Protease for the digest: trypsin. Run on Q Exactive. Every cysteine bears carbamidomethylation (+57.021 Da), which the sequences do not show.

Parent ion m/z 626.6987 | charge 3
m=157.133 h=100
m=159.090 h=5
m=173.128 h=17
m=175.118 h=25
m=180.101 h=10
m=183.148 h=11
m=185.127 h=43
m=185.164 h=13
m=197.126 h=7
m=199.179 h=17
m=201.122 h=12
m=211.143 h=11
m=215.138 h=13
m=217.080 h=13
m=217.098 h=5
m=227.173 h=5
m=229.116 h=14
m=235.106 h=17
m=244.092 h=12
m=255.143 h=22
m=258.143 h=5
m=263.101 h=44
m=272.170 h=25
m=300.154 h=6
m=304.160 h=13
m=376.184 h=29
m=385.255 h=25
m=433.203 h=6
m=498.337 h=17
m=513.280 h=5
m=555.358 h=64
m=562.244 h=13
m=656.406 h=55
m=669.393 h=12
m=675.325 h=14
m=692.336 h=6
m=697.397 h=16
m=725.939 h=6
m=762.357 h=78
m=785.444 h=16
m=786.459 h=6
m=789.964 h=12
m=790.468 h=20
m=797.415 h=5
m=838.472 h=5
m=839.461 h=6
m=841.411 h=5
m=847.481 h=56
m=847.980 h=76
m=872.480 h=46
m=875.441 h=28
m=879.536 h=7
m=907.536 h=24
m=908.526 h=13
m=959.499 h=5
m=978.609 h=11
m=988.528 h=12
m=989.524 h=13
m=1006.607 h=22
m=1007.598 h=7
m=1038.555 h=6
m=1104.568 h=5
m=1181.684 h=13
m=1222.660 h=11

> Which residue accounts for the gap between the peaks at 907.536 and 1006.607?
They sit 99.071 apart, and that matches valine (V) (residue mass 99.068).

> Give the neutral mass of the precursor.
The neutral mass is 1877.074 Da, from (m/z − 1.00728) × 3.

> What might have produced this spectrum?
ALDQIRPIVSETGILPR (prob. 0.99)

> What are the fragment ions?
157.133 a2; 175.118 y1; 183.148 internal PI-CO; 185.127 b2; 199.179 internal IL-CO; 201.122 internal LD-CO; 211.143 internal PI; 217.080 internal SE; 227.173 internal IL; 229.116 internal LD; 244.092 internal DQ; 255.143 y2-NH3; 272.170 y2; 300.154 b3; 385.255 y3; 498.337 y4; 555.358 y5; 656.406 y6; 669.393 y12^2+; 697.397 b6; 725.939 y13^2+; 785.444 y7; 789.964 y14^2+; 790.468 y14^2+ 13C; 838.472 y15-H2O^2+; 847.481 y15^2+; 847.980 y15^2+ 13C; 872.480 y8; 879.536 a8; 907.536 b8; 978.609 a9; 1006.607 b9; 1181.684 y11; 1222.660 b11

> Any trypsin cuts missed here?
The peptide contains none.

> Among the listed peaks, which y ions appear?
y1, y2, y3, y4, y5, y6, y7, y8, y11, y12, y13, y14 and y15.